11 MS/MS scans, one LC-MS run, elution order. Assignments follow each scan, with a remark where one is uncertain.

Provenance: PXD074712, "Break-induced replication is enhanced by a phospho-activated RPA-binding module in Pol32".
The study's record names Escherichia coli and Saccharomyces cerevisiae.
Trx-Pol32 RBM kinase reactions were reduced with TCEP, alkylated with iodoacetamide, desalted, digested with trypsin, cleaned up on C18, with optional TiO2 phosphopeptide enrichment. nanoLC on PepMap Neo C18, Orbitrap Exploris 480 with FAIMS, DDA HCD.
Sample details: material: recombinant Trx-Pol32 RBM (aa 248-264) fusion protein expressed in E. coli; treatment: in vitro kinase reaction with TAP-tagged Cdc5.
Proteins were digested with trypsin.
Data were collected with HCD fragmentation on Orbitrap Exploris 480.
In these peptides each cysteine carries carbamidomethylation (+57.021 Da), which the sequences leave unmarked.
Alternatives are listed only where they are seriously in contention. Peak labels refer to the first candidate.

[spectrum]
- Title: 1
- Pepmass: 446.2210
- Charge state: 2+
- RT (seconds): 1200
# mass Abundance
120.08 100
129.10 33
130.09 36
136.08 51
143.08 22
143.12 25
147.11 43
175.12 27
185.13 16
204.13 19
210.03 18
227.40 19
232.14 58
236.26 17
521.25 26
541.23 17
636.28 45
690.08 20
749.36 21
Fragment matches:
175.12,y(1)
521.25,y(4)
636.28,y(5)
749.36,y(6)
143.08,b(2)
Putative peptide: AALDNMTR [fairly confident]
Chemical formula: C35H62N12O13S; Monoisotopic mass: 890.4280 Da

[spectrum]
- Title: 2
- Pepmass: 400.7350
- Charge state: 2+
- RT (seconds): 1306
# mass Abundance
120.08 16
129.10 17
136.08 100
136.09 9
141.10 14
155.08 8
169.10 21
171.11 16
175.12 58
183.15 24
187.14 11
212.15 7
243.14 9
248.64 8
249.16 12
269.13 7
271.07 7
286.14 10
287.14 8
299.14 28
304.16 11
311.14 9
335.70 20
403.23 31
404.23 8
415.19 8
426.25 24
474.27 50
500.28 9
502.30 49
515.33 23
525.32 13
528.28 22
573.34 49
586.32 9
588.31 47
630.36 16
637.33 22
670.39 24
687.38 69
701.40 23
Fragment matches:
175.12,y(1)
304.16,y(2)
403.23,y(3)
630.36,y(5)
687.38,y(6)
171.11,b(2)
287.14,y(2)-NH3
Putative peptide: LGINVER [leaning]

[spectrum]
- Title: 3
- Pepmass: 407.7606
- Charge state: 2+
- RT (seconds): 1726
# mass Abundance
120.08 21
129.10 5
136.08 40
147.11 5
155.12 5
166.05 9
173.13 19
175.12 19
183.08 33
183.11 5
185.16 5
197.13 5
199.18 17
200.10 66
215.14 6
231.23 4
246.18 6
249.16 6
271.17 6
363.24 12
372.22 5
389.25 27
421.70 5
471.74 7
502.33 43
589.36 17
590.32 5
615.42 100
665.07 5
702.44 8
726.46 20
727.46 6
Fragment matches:
175.12,y(1)
389.25,y(3)
502.33,y(4)
615.42,y(5)
200.10,b(2)
271.17,y(2)-NH3
372.22,y(3)-NH3
363.24,y(6)-H2O^2
183.08,b(2)-NH3
215.14,internal IT
Putative peptide: AQLITLR [leaning]

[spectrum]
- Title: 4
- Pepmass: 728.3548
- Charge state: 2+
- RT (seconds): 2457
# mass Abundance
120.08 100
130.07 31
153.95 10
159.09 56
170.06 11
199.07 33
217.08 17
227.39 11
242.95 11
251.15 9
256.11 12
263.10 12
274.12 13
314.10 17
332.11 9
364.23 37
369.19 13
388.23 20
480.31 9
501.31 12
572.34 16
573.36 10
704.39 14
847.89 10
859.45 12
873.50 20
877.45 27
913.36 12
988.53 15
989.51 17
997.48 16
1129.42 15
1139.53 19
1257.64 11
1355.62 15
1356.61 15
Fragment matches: -
Putative peptide: not identified

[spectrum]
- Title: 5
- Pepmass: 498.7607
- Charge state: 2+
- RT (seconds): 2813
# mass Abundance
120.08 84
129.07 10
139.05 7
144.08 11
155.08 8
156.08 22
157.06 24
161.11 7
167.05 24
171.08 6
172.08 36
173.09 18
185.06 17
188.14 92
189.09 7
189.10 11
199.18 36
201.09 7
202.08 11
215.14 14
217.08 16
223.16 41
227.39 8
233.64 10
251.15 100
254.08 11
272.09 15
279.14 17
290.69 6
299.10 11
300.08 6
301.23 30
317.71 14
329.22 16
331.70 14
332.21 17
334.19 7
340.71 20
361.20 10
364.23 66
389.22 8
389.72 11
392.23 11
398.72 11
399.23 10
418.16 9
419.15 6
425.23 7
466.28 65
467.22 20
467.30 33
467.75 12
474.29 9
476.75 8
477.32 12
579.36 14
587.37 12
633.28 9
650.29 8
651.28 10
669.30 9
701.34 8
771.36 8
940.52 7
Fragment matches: -
Putative peptide: no peptide assigned

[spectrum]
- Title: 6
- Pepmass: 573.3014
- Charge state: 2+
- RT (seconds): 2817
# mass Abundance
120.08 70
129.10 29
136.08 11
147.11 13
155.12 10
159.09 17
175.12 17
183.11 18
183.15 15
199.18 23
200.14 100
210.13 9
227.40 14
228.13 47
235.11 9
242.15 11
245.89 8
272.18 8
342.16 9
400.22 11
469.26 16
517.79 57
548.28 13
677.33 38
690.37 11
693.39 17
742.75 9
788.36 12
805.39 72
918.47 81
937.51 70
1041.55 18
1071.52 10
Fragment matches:
175.12,y(1)
548.28,y(4)
677.33,y(5)
805.39,y(6)
918.47,y(7)
228.13,b(2)
400.22,y(3)-NH3
788.36,y(6)-NH3
210.13,b(2)-H2O
200.14,a(2)
242.15,internal LQ
Putative peptide: NLLQEMLER [fairly confident]
Chemical formula: C48H84N14O16S; Monoisotopic mass: 1144.5910 Da

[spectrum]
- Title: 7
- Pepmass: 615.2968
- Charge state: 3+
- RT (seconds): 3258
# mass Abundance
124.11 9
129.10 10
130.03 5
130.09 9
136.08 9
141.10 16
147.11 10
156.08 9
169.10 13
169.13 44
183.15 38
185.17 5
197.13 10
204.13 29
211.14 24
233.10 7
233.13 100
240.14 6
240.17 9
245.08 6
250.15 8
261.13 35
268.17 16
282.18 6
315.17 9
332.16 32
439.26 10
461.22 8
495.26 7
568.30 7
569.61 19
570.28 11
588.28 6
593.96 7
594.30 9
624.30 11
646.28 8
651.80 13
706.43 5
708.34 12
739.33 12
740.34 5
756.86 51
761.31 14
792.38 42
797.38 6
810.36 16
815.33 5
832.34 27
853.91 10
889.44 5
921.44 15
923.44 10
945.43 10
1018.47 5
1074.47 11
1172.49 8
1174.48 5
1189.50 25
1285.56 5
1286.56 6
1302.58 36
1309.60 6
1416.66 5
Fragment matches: -
Putative peptide: unidentified

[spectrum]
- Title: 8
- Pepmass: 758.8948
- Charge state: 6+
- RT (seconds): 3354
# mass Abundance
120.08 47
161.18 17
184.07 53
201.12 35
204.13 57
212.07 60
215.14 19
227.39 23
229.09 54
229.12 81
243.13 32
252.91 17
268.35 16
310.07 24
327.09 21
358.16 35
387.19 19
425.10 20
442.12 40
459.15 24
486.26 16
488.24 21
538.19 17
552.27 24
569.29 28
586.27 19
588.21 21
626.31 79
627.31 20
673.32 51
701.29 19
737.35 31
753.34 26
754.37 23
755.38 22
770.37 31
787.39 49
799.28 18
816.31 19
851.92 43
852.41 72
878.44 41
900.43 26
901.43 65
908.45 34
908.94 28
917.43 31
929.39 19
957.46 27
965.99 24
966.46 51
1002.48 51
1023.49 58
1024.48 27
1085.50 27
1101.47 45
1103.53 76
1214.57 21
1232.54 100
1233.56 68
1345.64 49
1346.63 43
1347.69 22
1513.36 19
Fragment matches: -
Putative peptide: no reliable match

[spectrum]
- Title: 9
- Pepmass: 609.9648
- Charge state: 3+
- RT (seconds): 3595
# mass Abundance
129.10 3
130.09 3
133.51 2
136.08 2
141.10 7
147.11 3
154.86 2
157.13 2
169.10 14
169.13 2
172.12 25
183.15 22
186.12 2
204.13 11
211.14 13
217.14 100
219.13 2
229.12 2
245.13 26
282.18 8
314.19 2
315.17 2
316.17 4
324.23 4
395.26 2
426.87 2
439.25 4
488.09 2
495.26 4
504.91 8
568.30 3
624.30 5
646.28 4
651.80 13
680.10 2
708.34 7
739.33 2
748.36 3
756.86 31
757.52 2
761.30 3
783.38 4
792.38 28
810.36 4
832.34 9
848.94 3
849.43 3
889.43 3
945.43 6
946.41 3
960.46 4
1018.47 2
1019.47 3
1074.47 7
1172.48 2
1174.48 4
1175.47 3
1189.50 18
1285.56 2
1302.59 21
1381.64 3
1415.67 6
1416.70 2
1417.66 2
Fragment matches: -
Putative peptide: no confident match

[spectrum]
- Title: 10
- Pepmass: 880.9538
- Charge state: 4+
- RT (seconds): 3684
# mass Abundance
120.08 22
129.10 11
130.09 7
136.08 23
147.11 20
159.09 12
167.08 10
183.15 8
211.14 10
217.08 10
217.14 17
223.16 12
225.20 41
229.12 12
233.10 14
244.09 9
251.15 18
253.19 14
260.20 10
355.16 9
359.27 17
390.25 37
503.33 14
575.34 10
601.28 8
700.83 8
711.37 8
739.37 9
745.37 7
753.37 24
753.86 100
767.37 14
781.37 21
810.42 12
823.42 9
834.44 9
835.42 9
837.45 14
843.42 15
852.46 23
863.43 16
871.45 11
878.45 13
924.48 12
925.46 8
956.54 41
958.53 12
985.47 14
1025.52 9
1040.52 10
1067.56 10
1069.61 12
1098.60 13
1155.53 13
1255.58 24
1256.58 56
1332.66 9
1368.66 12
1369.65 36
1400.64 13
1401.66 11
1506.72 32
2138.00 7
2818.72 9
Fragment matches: -
Putative peptide: no confident match

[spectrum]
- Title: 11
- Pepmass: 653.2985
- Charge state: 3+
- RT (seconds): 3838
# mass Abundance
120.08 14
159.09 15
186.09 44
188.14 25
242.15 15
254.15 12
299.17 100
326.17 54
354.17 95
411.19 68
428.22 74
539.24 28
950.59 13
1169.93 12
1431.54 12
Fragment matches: -
Putative peptide: unassigned